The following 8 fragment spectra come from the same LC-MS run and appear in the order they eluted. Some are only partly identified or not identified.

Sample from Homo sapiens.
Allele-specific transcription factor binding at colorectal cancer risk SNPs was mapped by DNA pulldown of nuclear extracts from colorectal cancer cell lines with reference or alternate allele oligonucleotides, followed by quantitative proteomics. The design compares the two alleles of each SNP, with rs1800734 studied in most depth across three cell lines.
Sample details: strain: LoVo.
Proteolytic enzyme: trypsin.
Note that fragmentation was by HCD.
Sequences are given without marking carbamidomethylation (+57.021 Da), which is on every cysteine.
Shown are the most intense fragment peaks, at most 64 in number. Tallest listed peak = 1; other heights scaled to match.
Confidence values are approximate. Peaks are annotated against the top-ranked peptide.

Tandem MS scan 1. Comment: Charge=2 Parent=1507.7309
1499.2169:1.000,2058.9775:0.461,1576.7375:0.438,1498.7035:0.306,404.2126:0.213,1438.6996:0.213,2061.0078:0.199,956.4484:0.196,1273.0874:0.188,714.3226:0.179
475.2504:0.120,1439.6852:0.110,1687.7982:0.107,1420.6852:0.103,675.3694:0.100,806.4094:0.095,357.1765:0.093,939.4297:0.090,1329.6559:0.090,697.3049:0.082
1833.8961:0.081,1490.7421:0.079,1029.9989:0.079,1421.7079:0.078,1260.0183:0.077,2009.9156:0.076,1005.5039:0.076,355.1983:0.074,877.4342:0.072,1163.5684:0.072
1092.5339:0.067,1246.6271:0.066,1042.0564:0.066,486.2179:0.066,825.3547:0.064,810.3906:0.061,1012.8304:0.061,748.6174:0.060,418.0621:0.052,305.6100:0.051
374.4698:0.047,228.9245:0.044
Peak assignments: y4 at 404.2126, y5 +A at 475.2504, y7 +SL at 675.3694, y8 +M at 806.4094, y9 +A at 877.4342, y11 +GA at 1005.5039, y12 +S at 1092.5339, y13 +A at 1163.5684, y17 at 1576.7375, y21 at 2058.9775, y21^2 at 1029.9989, b6 at 714.3226, b8 +LE at 956.4484, b12 at 1438.6996, b18 at 2009.9156, y18-NH3 at 1687.7982, b6-NH3 at 697.3049, b7-NH3 at 810.3906, b8-NH3 at 939.4297, b12-H2O at 1420.6852, b12-NH3 at 1421.7079, b16-H2O at 1833.8961, precursor-H2O^2 at 1498.7035, precursor-NH3^2 at 1499.2169, internal PEK at 355.1983, internal ELN at 357.1765, internal ELNE at 486.2179
Candidate peptides:
1. EVELNELEPEKQPMNAASGAAMSLAGAEK	90%
Protein match: Amino acid transporter heavy chain SLC3A2 (SLC3A2, P08195)
Location: 112-140
Protein's organism: Homo sapiens
Residues whose order the peaks leave open: E1-E6, L7-E8, P9-Q12, P13-A16, G19-A20, S23-L24, G26-K29

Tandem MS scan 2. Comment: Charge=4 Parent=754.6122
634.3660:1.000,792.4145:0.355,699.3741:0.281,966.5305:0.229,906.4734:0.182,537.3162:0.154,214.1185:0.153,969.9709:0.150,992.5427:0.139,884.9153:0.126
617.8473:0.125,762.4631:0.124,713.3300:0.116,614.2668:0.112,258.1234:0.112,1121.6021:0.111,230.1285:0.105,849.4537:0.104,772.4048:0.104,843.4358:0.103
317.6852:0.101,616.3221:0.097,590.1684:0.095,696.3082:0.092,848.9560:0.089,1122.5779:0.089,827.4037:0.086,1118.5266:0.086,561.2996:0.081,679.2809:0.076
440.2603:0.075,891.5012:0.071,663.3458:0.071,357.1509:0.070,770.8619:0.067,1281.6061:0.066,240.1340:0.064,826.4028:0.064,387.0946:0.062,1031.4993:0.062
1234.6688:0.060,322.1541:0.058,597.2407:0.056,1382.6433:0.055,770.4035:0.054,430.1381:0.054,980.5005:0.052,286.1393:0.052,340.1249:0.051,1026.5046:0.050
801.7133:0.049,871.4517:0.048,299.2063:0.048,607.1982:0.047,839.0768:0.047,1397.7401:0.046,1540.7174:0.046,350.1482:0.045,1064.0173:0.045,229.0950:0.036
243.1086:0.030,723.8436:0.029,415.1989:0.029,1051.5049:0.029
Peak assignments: y4 at 440.2603, y5 +P at 537.3162, y6 +P at 634.3660, y6^2 at 317.6852, y7 +K at 762.4631, y8 +E at 891.5012, y9 +T at 992.5427, y10 +E at 1121.6021, y10^2 at 561.2996, y11 +L at 1234.6688, y11^2 at 617.8473, y12 +Y at 1397.7401, y12^2 at 699.3741, y13^2 +W at 792.4145, y14^2 +L at 848.9560, y15^2 +D at 906.4734, b2 +AW at 258.1234, b5 +NNQ at 614.2668, b6 +V at 713.3300, b5-NH3 at 597.2407, b6-NH3 at 696.3082, a2 at 230.1285, internal NN at 229.0950, internal NQ at 243.1086, internal WY-CO at 322.1541, internal WY at 350.1482, internal NNQ at 357.1509, internal DLW at 415.1989, internal CCK(+43.01)D at 607.1982, y14^2 M+1 at 849.4537
Candidate peptides:
1. AWNNQVCCK(+43.01)DLWYLETEKPPPPAR	95%
Protein match: Host cell factor 1 (HCFC1, P51610)
Location: 346-369
Protein's organism: Homo sapiens
Residues whose order the peaks leave open: A1-W2, N3-Q5, C7-K9, P21-R24

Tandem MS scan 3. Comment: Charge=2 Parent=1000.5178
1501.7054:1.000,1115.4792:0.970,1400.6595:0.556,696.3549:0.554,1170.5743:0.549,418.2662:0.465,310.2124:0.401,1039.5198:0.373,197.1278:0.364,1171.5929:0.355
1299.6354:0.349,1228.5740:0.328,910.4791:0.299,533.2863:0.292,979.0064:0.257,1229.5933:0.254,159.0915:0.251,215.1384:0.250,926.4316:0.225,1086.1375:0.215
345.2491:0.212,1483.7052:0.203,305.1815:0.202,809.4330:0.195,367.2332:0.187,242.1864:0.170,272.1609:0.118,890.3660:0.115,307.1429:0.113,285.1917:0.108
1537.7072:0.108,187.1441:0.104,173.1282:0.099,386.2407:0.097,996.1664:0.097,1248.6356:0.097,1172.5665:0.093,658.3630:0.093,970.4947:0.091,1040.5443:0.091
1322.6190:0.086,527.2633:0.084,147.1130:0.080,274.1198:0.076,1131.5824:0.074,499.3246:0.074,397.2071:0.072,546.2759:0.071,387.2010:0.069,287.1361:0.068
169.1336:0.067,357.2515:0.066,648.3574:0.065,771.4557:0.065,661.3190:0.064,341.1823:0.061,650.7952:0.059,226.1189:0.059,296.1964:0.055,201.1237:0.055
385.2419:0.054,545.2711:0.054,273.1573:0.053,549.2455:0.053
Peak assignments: y1 +K at 147.1130, y3 +GT at 305.1815, y4 +L at 418.2662, y5 +D at 533.2863, y6 +Y at 696.3549, y7 +I at 809.4330, y8 +T at 910.4791, y9 +E at 1039.5198, y10 +M at 1170.5743, y11 +E at 1299.6354, y12 +T at 1400.6595, y13 +T at 1501.7054, b2 +LT at 215.1384, b4 +LK(+43.01) at 499.3246, y13-H2O at 1483.7052, b2-H2O at 197.1278, b3-H2O at 310.2124, a2 at 187.1441, internal LGT at 272.1609, internal K(+43.01)T at 273.1573, internal LK(+43.01) at 285.1917, internal TLK(+43.01) at 386.2407
Candidate peptides:
1. LTLK(+43.01)TTEMETIYDLGTK	99%
Protein match: RuvB-like 2 (RUVBL2, Q9Y230)
Location: 161-177
Protein's organism: Homo sapiens
Residues whose order the peaks leave open: L1-T2, L3-K4, G15-T16

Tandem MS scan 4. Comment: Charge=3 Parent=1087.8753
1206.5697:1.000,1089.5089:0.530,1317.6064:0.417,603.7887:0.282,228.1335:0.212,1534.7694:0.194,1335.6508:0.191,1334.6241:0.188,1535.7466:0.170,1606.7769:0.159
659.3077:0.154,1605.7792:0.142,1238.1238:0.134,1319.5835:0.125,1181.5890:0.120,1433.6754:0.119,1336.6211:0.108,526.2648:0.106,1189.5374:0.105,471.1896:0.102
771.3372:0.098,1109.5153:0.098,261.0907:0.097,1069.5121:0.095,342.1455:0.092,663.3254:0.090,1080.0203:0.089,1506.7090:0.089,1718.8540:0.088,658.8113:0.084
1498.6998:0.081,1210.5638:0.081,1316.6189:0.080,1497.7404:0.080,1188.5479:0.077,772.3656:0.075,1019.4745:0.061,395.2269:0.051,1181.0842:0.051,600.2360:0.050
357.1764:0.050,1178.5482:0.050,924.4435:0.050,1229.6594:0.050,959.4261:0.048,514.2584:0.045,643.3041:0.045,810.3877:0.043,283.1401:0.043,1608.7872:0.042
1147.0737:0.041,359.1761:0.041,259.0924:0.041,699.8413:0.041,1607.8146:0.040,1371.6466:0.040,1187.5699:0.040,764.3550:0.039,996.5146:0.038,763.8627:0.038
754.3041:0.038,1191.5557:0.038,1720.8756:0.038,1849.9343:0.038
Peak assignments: y3 +FTK at 395.2269, y4 +M at 526.2648, y5 +H at 663.3254, y6 +F at 810.3877, y7 +N at 924.4435, y9 +GQ at 1109.5153, y10 +P at 1206.5697, y10^2 at 603.7887, y11 +Q at 1334.6241, y14 +ATV at 1605.7792, y15 +L at 1718.8540, y21^2 at 1181.0842, b2 +QV at 228.1335, b3 +M at 359.1761, b10 at 1187.5699, b13^2 +NIE at 772.3656, y10-H2O at 1188.5479, y10-NH3 at 1189.5374, y11-H2O at 1316.6189, y11-NH3 at 1317.6064, y11-H2O^2 at 658.8113, y11-NH3^2 at 659.3077, y19-NH3^2 at 1080.0203, b3-NH3 at 342.1455, b4-NH3 at 471.1896, b5-NH3 at 600.2360, b6-NH3 at 771.3372, b13-NH3^2 at 763.8627, internal EE at 259.0924, internal ME at 261.0907, internal QPG at 283.1401, internal NIE at 357.1764, y21^2 M+1 at 1181.5890, y14 M+1 at 1606.7769
Candidate peptides:
1. QVMEEK(+43.01)LNATNIELATVQPGQNFHMFTK	98%
Protein match: Proteasome subunit alpha type-5 (PSMA5, P28066)
Location: 204-231
Protein's organism: Homo sapiens
Residues whose order the peaks leave open: Q1-V2, E4-L7, N8-T10, N11-E13, A15-V17, G20-Q21, F26-K28

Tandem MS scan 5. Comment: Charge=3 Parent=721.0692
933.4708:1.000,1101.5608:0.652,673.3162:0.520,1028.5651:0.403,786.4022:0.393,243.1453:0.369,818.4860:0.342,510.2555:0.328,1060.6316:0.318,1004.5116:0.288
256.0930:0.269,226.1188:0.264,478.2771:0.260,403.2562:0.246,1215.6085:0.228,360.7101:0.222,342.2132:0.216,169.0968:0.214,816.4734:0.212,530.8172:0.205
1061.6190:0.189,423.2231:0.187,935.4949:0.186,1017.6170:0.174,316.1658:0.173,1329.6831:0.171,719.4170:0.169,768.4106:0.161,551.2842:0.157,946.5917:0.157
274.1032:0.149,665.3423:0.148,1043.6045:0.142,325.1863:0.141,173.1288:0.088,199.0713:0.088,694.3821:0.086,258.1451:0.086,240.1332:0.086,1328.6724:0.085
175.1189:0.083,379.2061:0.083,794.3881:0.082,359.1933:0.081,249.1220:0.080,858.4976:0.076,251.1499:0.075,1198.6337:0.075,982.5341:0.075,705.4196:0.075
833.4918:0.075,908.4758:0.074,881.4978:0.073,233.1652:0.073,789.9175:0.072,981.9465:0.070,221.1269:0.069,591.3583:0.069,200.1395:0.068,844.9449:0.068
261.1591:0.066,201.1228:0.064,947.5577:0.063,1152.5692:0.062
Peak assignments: y3 +FEK at 423.2231, y4 +S at 510.2555, y5 +Y at 673.3162, y6 +L at 786.4022, y7 +F at 933.4708, y8 +A at 1004.5116, y9 +P at 1101.5608, y9^2 at 551.2842, y10 +N at 1215.6085, y13^2 +HIL at 789.9175, b2 +(+43.01)-AK at 243.1453, b3 +V at 342.2132, b6^2 +LQH at 360.7101, b7 +I at 833.4918, b8 +L at 946.5917, b9 +N at 1060.6316, b9^2 at 530.8172, y2-H2O at 258.1451, y14-H2O^2 at 844.9449, b2-NH3 at 226.1188, b3-NH3 at 325.1863, b7-NH3 at 816.4734, b9-NH3 at 1043.6045, internal PA at 169.0968, internal FL-CO at 233.1652, internal HI at 251.1499, internal FL at 261.1591, internal PAF at 316.1658, internal LQH at 379.2061, internal VLQH at 478.2771
Candidate peptides:
1. (+43.01)-AKVLQHILNPAFLYSFEK	98%
Protein match: Transformation/transcription domain-associated protein (TRRAP, Q9Y4A5)
Location: 1770-1787
Protein's organism: Homo sapiens
Residues whose order the peaks leave open: A1-K2, L4-Q5, F16-K18

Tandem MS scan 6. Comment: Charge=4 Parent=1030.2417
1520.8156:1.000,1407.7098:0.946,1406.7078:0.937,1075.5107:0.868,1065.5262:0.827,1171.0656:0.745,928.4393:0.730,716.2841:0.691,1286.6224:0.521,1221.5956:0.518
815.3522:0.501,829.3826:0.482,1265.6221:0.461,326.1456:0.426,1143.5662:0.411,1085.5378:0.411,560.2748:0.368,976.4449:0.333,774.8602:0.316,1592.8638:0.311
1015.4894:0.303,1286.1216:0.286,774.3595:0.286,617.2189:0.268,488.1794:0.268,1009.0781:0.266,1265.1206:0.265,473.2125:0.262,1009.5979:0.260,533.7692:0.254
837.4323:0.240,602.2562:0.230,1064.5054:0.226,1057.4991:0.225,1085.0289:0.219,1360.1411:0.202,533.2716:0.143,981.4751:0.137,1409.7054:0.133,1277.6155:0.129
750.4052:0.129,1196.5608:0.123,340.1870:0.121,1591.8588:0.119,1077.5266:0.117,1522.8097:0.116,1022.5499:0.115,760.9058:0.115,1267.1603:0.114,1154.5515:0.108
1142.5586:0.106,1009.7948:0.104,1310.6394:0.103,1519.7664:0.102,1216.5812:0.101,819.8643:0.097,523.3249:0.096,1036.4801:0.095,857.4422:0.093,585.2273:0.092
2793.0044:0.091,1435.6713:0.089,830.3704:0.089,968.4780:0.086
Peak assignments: y6 at 750.4052, y7 +S at 837.4323, y8 +M at 968.4780, y9 +P at 1065.5262, y9^2 at 533.2716, y10 +M at 1196.5608, y12 +PL at 1406.7078, y13 +L at 1519.7664, y15^2 +GH at 857.4422, y20^2 at 1085.0289, y21^2 +N(+0.98) at 1142.5586, y22^2 +G at 1171.0656, y23^2 +T at 1221.5956, y24^2 +E at 1286.1216, b6 at 716.2841, b7 +V at 815.3522, b8 +I at 928.4393, b9 +F at 1075.5107, b11 +PN at 1286.6224, y24-NH3^2 at 1277.6155, b9-H2O at 1057.4991, b10-H2O at 1154.5515, internal PNN at 326.1456, internal FPNN at 473.2125, internal PTCE at 488.1794, internal PNNFE at 602.2562, internal PTCEE at 617.2189, y20^2 M+1 at 1085.5378, y12 M+1 at 1407.7098
Candidate peptides:
1. VPTCEEVIFPNNFETGN(+0.98)GGNVQGHLPLMPMSPLMHPR	45%
2. VPTCEEVIFPNNFETGNGGN(+0.98)VQGHLPLMPMSPLMHPR	35%
3. VPTCEEVIFPNNFETGNGGNVQ(+0.98)GHLPLMPMSPLMHPR	20%
Too few site-determining ions to place the modification firmly.
Protein match: Retinoblastoma-like protein 1 (RBL1, P28749)
Location: 585-621
Protein's organism: Homo sapiens

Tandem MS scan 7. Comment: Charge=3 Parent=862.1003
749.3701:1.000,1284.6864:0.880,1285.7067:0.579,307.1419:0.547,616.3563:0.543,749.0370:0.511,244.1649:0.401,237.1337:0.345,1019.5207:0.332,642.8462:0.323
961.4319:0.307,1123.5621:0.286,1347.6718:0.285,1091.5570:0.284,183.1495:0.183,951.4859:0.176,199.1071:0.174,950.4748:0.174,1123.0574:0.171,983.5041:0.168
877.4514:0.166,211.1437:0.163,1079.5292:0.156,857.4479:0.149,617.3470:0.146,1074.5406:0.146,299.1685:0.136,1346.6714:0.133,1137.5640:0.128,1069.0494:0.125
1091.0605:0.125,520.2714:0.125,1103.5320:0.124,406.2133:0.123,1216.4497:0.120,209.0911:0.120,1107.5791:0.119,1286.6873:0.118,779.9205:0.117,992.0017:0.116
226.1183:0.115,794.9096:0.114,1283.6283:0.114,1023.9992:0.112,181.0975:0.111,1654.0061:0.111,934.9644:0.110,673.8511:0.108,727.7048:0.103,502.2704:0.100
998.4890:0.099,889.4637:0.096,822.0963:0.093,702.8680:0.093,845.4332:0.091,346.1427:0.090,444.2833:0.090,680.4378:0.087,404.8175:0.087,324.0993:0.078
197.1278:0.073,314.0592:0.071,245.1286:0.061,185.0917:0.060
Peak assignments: y2 +CK at 307.1419, y3 +V at 406.2133, y5 +PL at 616.3563, y9 at 1074.5406, y11 +PL at 1284.6864, y11^2 at 642.8462, y16^2 at 950.4748, y17^2 +M(+15.99) at 1023.9992, y19^2 +PT at 1123.0574, y19^3 at 749.0370, y4-NH3 at 502.2704, y12-NH3^2 at 702.8680, y17-CH4SO^2 at 992.0017, y19-CH4SO^2 at 1091.0605, b2-H2O at 209.0911, b5-H2O at 520.2714, a2 at 199.1071, internal PTM(+15.99) at 346.1427, y19^3 M+1 at 749.3701, y19-CH4SO^2 M+1 at 1091.5570, y19^2 M+1 at 1123.5621
Candidate peptides:
1. EPLPTM(+15.99)FSMLHPLDEITPLVCK	70%
2. EPLPTMFSM(+15.99)LHPLDEITPLVCK	20%
Too few site-determining ions to place the modification firmly.
Protein match: Anaphase-promoting complex subunit 1 (ANAPC1, Q9H1A4)
Location: 205-226
Protein's organism: Homo sapiens

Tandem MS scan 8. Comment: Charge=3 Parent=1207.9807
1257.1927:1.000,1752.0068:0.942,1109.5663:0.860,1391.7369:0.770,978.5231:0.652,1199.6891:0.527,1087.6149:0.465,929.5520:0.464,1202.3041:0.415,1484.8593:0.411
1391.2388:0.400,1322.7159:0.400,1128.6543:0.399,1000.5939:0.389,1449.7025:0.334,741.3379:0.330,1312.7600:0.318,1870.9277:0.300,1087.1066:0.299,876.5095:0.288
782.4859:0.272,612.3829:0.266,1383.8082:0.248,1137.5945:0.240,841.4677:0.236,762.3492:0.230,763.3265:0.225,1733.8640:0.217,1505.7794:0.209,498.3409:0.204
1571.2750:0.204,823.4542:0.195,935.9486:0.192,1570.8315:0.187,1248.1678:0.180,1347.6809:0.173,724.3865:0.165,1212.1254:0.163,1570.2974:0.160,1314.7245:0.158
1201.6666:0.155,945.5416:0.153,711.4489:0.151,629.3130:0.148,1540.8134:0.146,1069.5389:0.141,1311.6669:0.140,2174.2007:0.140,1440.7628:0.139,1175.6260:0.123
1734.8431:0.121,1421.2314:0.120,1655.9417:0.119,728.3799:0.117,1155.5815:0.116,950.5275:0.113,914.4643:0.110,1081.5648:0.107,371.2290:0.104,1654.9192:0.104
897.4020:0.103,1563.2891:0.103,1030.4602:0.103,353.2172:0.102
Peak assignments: y4 at 498.3409, y5 +N at 612.3829, y6 +V at 711.4489, y7 +A at 782.4859, y8 +F at 929.5520, y9 +A at 1000.5939, y10 +Q at 1128.6543, y11 +A at 1199.6891, y12 +L at 1312.7600, y13 +A at 1383.8082, y14 +T at 1484.8593, y17 +PGI at 1752.0068, y17^2 at 876.5095, y21^2 at 1087.1066, y24^2 +PQN(+0.98) at 1257.1927, y25^2 +M at 1322.7159, y26^2 +H at 1391.2388, y27^2 +V at 1440.7628, b4 at 371.2290, b8 at 841.4677, b9 +H at 978.5231, b10 +M at 1109.5663, b13 +PQN(+0.98) at 1449.7025, b16 +GIN at 1733.8640, b17 +H at 1870.9277, b17^2 at 935.9486, b20^2 +PGI at 1069.5389, b22^2 +TA at 1155.5815, b23^2 +L at 1212.1254, b25^2 +AQ at 1311.6669, b29^2 at 1505.7794, y24-H2O^2 at 1248.1678, b4-H2O at 353.2172, b7-H2O at 724.3865, b8-H2O at 823.4542, a9 at 950.5275, a10 at 1081.5648, precursor-NH3^3 at 1202.3041, y21^2 M+1 at 1087.6149, y26^2 M+1 at 1391.7369
Candidate peptides:
1. VIGTLEEVHMPQN(+0.98)GINHPGITALAQAFAVNPLLR	90%
Protein match: Ran GTPase-activating protein 1 (RANGAP1, P46060)
Location: 206-239
Protein's organism: Homo sapiens
Residues whose order the peaks leave open: V1-T4, L5-E7, P11-N13, G14-N16, P18-I20, P31-R34